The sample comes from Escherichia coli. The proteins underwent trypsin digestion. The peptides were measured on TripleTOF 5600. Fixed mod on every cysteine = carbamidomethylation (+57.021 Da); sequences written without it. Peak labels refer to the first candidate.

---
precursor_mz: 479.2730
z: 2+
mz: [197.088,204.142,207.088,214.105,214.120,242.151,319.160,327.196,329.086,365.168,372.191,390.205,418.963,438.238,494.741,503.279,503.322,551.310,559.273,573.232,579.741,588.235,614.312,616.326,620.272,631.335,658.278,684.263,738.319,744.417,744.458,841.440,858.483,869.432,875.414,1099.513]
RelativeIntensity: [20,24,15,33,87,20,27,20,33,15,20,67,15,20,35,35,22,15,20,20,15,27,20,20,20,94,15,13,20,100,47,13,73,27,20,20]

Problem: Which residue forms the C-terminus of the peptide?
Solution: Lysine, written K.

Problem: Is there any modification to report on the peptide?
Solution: No, none to report.

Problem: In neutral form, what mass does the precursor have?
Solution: 956.531 Da [(m/z − 1.00728) × 2].

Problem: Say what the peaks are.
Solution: 744.417: y7+; 631.335: y6+; 214.120: b2+; 858.483: y8+; 390.205: y4+; 503.279: y5+; 319.160: y3+; 197.088: b2-NH3+; 242.151: IQ internal; 372.191: y4-H2O+; 438.238: b4-NH3+; 614.312: y6-NH3+; 551.310: b5-NH3+; 841.440: y8-NH3+

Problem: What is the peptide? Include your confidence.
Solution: {"VNIQIADGK": "confident"}

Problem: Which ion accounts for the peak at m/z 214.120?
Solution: m/z 214.120, ion b2+, the first 2 residues (VN), charge 1+.

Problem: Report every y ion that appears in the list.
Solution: y3, y4, y5, y6, y7 and y8.

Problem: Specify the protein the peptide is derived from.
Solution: Potassium binding protein Kbp (kbp, P0ADE6), residues 46 to 54.